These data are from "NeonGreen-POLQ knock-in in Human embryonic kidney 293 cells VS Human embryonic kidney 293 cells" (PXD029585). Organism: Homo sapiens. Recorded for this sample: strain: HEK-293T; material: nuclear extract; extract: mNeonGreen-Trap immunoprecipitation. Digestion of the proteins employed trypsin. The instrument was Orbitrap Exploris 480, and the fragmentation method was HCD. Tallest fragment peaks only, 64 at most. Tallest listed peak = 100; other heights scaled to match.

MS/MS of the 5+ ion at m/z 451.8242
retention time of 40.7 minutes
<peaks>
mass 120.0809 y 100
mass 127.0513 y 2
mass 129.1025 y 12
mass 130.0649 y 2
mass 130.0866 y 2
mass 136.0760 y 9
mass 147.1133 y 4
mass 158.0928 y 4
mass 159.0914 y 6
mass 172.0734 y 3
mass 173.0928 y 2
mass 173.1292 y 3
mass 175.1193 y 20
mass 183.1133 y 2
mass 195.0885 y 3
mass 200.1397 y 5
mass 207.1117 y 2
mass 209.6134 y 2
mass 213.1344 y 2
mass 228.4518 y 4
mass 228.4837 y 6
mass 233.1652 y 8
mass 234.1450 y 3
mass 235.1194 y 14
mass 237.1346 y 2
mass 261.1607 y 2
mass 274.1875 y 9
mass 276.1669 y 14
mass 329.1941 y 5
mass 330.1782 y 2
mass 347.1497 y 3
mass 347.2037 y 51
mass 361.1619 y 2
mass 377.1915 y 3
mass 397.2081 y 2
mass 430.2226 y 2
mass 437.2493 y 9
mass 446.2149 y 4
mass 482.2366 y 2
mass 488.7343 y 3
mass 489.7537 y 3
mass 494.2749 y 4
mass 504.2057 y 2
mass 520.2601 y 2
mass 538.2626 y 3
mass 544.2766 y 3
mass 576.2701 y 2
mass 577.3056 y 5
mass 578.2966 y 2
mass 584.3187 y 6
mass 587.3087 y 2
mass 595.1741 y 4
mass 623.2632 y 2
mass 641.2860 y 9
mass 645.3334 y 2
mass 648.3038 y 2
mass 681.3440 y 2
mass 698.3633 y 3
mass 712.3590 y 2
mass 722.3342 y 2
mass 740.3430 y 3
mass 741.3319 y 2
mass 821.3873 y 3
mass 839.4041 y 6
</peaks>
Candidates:
1. HPGSFDVVHVKDANGNSFATR | probable
Modifications: none
Chemical formula: C98H147N31O31
Precursor mass error: -1.5 ppm
Explained intensity: 60%
Measured neutral mass: 2254.085 Da
Peaks accounted for:
  175.1193 y1+
  276.1669 y2+
  347.2037 y3+
  494.2749 y4+
  235.1194 b2+
  740.3430 b7+
  839.4041 b8+
  488.7343 b9++
  158.0928 y1-NH3+
  329.1941 y3-H2O+
  330.1782 y3-NH3+
  361.1619 b4-H2O+
  623.2632 b6-H2O+
  722.3342 b7-H2O+
  821.3873 b8-H2O+
  172.0734 internal-NG
  173.0928 internal-AT
  237.1346 internal-VH
  504.2057 internal-PGSFD
  120.0809 imm F